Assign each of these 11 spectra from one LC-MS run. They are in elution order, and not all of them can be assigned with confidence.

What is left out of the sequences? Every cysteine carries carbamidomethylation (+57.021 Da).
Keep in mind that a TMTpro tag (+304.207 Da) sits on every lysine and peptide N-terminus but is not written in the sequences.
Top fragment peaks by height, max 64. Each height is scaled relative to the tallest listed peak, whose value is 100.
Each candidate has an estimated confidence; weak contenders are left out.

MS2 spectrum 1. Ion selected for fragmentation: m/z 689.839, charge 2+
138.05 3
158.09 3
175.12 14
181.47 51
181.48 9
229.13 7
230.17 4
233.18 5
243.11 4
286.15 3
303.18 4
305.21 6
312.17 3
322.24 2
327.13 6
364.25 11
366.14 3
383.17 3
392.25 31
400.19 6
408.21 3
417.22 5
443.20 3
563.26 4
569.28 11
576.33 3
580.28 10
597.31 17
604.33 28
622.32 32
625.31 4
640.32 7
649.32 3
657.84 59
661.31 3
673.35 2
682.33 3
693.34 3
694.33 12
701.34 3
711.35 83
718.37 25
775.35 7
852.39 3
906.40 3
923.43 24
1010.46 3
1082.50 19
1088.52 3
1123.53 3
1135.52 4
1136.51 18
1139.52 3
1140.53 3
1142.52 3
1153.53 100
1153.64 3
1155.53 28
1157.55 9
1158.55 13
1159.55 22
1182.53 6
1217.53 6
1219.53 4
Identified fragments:
y6-CH4SO 711.35
parent-CH4SO 2+ 657.84
b1 392.25
b3 604.33
b4 718.37
y8-CH4SO 923.43
y5-CH4SO 597.31
y1 175.12
a1 364.25
y6 775.35
tag ion 305.21
y3-NH3 400.19
y3 417.22
y2 303.18
y2-NH3 286.15
a3 576.33
y1-NH3 158.09
y5 661.31
b4-NH3 701.34
Call: SPDNPM[Oxidation]NQR
Certainty: 99%
Close rivals: none in contention
Cleavages seen: 6 of 8
Neutral mass: 1377.663 Da

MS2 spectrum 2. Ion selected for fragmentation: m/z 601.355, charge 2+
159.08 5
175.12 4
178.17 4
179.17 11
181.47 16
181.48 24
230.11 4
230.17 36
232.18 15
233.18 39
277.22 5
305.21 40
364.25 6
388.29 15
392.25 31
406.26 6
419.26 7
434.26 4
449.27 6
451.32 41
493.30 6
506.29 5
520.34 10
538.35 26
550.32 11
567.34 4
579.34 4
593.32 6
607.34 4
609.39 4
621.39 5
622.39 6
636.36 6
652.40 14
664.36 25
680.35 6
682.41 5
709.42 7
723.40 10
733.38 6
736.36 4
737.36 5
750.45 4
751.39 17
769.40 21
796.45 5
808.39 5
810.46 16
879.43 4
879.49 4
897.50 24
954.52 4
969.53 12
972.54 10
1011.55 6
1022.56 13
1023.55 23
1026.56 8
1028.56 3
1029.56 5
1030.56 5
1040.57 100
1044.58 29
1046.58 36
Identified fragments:
y1 451.32
tag ion 305.21
y2 538.35
b5 664.36
b6 751.39
y2-H2O 520.34
a6 723.40
b2 419.26
a5 636.36
b6-H2O 733.38
b3 506.29
a4 579.34
b4 607.34
Call: GGSTGSK
Certainty: 50%
Close rivals: GGSTSGK, 20%
The peaks leave doubt about the order of one residue pair.
Neutral mass: 1200.695 Da

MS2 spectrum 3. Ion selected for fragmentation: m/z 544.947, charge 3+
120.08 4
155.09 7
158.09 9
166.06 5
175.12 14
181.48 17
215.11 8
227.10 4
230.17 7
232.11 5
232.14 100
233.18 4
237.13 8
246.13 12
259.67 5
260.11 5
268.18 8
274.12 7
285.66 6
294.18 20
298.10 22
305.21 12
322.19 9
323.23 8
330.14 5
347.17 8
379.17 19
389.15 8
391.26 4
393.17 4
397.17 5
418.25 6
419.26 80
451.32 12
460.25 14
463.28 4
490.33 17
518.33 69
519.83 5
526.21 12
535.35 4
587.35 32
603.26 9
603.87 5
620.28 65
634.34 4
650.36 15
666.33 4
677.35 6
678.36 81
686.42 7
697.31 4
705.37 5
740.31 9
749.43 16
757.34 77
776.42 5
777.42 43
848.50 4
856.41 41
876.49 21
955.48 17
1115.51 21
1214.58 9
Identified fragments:
y2 232.14
b3 678.36
b1 419.26
y6 757.34
b2 518.33
y5 620.28
b4 777.42
y7 856.41
internal-HC 298.10
y9 1115.51
b5 876.49
y6 2+ 379.17
y8 955.48
a2 490.33
a4 749.43
a3 650.36
y4 460.25
y1 175.12
internal-CL-CO 246.13
tag ion 305.21
internal-HCLD 526.21
y6-NH3 740.31
y1-NH3 158.09
y10 1214.58
y5-NH3 603.26
internal-CLD 389.15
internal-VH 237.13
y3 347.17
y2-NH3 215.11
internal-CL 274.12
y3-NH3 330.14
internal-VHC 397.17
internal-VC 260.11
internal-VC-CO 232.11
a1 391.26
a5 848.50
Call: NVCVVHCLDGR
Certainty: 99%
Close rivals: none in contention
Cleavages seen: 10 of 10
Neutral mass: 1631.819 Da

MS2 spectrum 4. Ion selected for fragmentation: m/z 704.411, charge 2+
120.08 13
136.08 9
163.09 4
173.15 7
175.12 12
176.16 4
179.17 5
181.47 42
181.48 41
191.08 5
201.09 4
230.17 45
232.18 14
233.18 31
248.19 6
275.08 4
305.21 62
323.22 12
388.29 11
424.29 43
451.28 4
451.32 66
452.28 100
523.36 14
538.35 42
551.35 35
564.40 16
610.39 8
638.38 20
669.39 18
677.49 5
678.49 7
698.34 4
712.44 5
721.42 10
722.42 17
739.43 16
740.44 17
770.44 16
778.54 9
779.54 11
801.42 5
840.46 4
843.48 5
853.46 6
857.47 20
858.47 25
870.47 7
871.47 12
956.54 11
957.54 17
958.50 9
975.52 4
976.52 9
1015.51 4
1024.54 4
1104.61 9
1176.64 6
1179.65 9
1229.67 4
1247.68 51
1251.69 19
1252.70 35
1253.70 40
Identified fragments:
b1 452.28
y1 451.32
tag ion 305.21
a1 424.29
y2 538.35
b2 551.35
b3 638.38
y5 857.47
y3 669.39
b4 739.43
y4 770.44
a2 523.36
imm. F 120.08
y6 956.54
b4-H2O 721.42
a3 610.39
b5 870.47
Call: FVSTMSK
Certainty: 99%
Close rivals: none in contention
Cleavages seen: 6 of 6
Neutral mass: 1406.807 Da

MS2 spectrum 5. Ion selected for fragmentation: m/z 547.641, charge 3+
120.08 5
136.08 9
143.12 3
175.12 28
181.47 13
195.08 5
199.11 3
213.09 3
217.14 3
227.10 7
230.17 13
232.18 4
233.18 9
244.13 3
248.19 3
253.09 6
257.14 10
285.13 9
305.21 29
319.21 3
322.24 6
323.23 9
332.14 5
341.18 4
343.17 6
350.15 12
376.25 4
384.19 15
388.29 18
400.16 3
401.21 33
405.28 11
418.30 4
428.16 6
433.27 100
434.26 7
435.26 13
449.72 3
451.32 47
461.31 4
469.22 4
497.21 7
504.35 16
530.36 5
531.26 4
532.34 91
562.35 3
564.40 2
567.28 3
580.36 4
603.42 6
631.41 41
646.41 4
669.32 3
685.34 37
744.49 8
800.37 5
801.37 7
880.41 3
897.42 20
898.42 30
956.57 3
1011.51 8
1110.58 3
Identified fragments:
b1 433.27
b2 532.34
b3 631.41
y5 685.34
y3 401.21
tag ion 305.21
y1 175.12
y7 897.42
a2 504.35
y3-NH3 384.19
internal-PDH 350.15
a1 405.28
internal-HF-CO 257.14
internal-HF 285.13
b4 744.49
internal-PE 227.10
internal-PDHF 497.21
internal-DH 253.09
a3 603.42
y5 2+ 343.17
y6 800.37
imm. F 120.08
y4-NH3 531.26
internal-PD 213.09
internal-DHF 400.16
b6 956.57
internal-PE-CO 199.11
Call: QVVLPDHFPER
Certainty: 99%
Close rivals: none in contention
Cleavages seen: 8 of 10
Neutral mass: 1639.901 Da

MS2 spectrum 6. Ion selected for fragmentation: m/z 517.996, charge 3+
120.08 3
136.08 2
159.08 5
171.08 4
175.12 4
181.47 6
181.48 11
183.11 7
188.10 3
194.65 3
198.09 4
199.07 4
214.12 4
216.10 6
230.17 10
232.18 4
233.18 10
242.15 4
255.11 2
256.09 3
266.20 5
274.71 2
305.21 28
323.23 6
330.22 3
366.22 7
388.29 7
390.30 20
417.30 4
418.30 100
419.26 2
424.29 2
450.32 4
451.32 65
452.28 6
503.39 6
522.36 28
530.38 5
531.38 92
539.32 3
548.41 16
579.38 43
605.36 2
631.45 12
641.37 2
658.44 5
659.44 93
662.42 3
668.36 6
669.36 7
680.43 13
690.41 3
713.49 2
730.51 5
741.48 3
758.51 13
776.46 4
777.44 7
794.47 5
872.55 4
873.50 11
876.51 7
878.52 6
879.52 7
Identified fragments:
b1 418.30
b3 659.44
b2 531.38
y1 451.32
y3 579.38
y2 522.36
tag ion 305.21
a1 390.30
y4 680.43
b4 758.51
a3 631.45
y5-NH3 777.44
y6-NH3 876.51
a2 503.39
internal-NT 216.10
internal-TG 159.08
y5 794.47
a4 730.51
internal-NT-H2O 198.09
internal-LQ 242.15
internal-VN 214.12
y5-H2O 776.46
b5 872.55
internal-NT-CO 188.10
y4-H2O 662.42
b4-NH3 741.48
Call: LLQVNTGAK
Certainty: 99%
Close rivals: none in contention
Cleavages seen: 8 of 8
Neutral mass: 1550.966 Da

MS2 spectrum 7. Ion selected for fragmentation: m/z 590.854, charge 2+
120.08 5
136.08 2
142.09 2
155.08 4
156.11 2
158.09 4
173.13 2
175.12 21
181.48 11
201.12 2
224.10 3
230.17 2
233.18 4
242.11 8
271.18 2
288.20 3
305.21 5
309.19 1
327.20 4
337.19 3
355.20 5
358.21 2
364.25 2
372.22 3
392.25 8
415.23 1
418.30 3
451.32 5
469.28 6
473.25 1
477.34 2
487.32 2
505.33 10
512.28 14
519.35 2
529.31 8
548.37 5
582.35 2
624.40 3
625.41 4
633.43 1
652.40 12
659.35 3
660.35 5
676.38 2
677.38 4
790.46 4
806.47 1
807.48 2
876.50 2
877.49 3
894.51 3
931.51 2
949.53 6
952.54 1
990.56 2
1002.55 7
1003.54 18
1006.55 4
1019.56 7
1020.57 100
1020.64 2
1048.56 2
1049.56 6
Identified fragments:
y1 175.12
y5-NH3 512.28
b3 652.40
b2 505.33
b1 392.25
internal-PGS 242.11
y5 529.31
imm. F 120.08
tag ion 305.21
internal-PGSL 355.20
y1-NH3 158.09
a3 624.40
internal-PGS-H2O 224.10
y2 288.20
y6-NH3 659.35
y2-NH3 271.18
a2 477.34
y6 676.38
a1 364.25
b2-H2O 487.32
y3-NH3 358.21
y4-NH3 415.23
b5 806.47
Call: SLFPGSLR
Certainty: 99%
Close rivals: none in contention
Cleavages seen: 6 of 7
Neutral mass: 1179.693 Da

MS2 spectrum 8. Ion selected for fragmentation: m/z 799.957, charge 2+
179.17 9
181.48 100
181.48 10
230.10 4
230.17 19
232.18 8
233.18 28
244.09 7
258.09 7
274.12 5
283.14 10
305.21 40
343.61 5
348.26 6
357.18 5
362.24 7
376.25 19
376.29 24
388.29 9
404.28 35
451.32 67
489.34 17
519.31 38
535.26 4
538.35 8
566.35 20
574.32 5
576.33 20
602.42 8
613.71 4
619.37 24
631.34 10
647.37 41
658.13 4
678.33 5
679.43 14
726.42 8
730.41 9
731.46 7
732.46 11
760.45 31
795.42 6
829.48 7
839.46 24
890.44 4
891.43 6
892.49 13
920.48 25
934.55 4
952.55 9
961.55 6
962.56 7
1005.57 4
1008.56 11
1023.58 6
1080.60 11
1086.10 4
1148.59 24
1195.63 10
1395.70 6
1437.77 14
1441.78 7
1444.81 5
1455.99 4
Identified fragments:
y1 451.32
b4 647.37
tag ion 305.21
b2 519.31
b1 404.28
b5 760.45
b6 920.48
a4 619.37
a1 376.29
y4 839.46
b8 1148.59
b3 576.33
y2 566.35
y3 679.43
a6 892.49
y7 1080.60
a5 732.46
y8 1195.63
y5 952.55
internal-DGA 244.09
y6 1023.58
internal-LC 274.12
internal-DGAL 357.18
y6-H2O 1005.57
Call: VDGALCLDK
Certainty: 99%
Close rivals: none in contention
Cleavages seen: 8 of 8
Neutral mass: 1597.899 Da

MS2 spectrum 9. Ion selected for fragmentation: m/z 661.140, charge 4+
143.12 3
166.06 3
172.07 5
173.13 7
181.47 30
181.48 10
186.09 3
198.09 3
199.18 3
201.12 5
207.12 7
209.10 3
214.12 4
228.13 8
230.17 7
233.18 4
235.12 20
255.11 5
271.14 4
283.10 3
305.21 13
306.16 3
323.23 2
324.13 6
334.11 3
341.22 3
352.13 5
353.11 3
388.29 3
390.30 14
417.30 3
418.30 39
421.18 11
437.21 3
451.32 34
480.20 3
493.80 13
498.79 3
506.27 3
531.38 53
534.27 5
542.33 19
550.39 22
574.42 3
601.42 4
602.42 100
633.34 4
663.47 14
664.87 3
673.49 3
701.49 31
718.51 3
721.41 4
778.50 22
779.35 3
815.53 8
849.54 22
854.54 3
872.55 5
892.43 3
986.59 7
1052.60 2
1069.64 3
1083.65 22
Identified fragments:
b3 602.42
b2 531.38
b1 418.30
y1 451.32
b4 701.49
y4 778.50
y5 849.54
y7 1083.65
y2 550.39
internal-PH 235.12
y7 2+ 542.33
y3 663.47
a1 390.30
tag ion 305.21
y6 2+ 493.80
internal-PHAD 421.18
b5 815.53
internal-IN 228.13
y6 986.59
internal-PH-CO 207.12
internal-SI-CO 173.13
internal-HAD 324.13
internal-PHADI 534.27
internal-NG 172.07
b6 872.55
internal-SI 201.12
internal-VNG 271.14
internal-PHADIV 633.34
internal-VN 214.12
y10 2+ 721.41
y9 2+ 664.87
b6-H2O 854.54
a4 673.49
a3 574.42
internal-HA 209.10
internal-IIN 341.22
internal-PHA 306.16
b8-H2O 1069.64
internal-HADI 437.21
internal-GQ 186.09
internal-NMPH 480.20
Call: ILAVNGQSIINMPHADIVK
Certainty: 99%
Close rivals: none in contention
Cleavages seen: 15 of 18
Neutral mass: 2640.531 Da

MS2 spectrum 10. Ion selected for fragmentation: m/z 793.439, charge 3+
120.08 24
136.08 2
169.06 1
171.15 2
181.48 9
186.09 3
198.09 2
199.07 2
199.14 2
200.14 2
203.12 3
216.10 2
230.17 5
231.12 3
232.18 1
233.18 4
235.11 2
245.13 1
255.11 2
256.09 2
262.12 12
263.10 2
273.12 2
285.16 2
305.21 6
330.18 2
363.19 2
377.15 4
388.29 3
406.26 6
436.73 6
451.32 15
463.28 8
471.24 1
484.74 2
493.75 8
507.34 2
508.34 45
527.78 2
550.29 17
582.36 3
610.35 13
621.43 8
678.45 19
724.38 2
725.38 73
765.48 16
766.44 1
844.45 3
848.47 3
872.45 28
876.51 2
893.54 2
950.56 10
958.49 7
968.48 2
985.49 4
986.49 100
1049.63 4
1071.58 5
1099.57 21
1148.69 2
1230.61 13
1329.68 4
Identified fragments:
b6 986.49
b4 725.38
y2 508.34
b5 872.45
imm. F 120.08
b7 1099.57
y4 678.45
y5 765.48
y1 451.32
b3 610.35
b8 1230.61
internal-FN 262.12
y7 950.56
y3 621.43
b2 463.28
a6 958.49
b1 406.26
tag ion 305.21
a7 1071.58
b9 1329.68
y8 1049.63
internal-DFN 377.15
internal-MV-CO 203.12
a5 844.45
internal-MV 231.12
internal-GQ 186.09
a3 582.36
internal-GQS 273.12
y6 893.54
internal-FD-CO 235.11
internal-FD 263.10
internal-VV-CO 171.15
internal-VGQ 285.16
b6-H2O 968.48
y6-NH3 876.51
internal-VV 199.14
internal-QS 216.10
internal-MVV 330.18
internal-GQS-H2O 255.11
internal-QS-H2O 198.09
y9 1148.69
internal-IM 245.13
Call: TGFDFNIMVVGQSGLGK
Certainty: 99%
Close rivals: none in contention
Cleavages seen: 16 of 16
Neutral mass: 2377.295 Da

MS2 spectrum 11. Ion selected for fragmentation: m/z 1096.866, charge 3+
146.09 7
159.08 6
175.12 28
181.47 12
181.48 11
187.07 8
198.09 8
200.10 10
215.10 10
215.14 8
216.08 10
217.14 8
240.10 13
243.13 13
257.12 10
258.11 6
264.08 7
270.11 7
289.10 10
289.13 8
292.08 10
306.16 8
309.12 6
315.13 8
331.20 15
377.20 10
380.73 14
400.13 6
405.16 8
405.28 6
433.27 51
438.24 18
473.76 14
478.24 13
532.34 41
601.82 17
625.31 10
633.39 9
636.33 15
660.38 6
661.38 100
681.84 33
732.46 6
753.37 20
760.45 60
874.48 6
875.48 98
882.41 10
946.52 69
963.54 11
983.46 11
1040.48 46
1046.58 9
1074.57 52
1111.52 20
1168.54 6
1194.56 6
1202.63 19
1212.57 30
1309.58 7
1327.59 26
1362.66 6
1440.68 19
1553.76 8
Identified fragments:
b3 661.38
b5 875.48
b6 946.52
b4 760.45
b7 1074.57
b1 433.27
y9 1040.48
b2 532.34
y11 1212.57
y1 175.12
y12 1327.59
y6 753.37
y10 1111.52
b8 1202.63
y13 1440.68
y4 478.24
internal-EQ-H2O 240.10
internal-LE 243.13
y8 983.46
internal-CM 292.08
internal-AQ 200.10
y3 377.20
internal-VD 215.10
internal-QQ 257.12
y7 882.41
y5 625.31
internal-QC 289.10
a7 1046.58
a3 633.39
y2-NH3 289.13
internal-CML 405.16
internal-DA 187.07
internal-DAQ 315.13
y14 1553.76
internal-LE-CO 215.14
y2 306.16
y12-H2O 1309.58
internal-CM-CO 264.08
b9 1362.66
a1 405.28
y11-H2O 1194.56
internal-GT 159.08
internal-EQ 258.11
a4 732.46
Call: QVEVDAQQCMLEILDTAGTEQFTAMR
Certainty: 99%
Close rivals: none in contention
Cleavages seen: 23 of 25
Neutral mass: 3287.576 Da

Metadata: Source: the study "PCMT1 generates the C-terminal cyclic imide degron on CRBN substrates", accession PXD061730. The study covers Homo sapiens and Mus musculus. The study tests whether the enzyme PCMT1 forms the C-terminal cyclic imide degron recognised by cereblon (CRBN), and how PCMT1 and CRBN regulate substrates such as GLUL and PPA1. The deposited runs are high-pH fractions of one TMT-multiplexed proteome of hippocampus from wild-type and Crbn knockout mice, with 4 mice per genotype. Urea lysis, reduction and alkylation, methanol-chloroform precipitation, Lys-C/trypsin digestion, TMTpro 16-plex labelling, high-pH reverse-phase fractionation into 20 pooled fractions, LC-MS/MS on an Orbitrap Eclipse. The sample: run type: fraction series; material: hippocampus; tmt channels: wild type and Crbn knockout mice (4 each); fraction: 7. Peptides were produced with trypsin as the protease. For these measurements the instrument was Orbitrap Eclipse and fragmentation was done by HCD.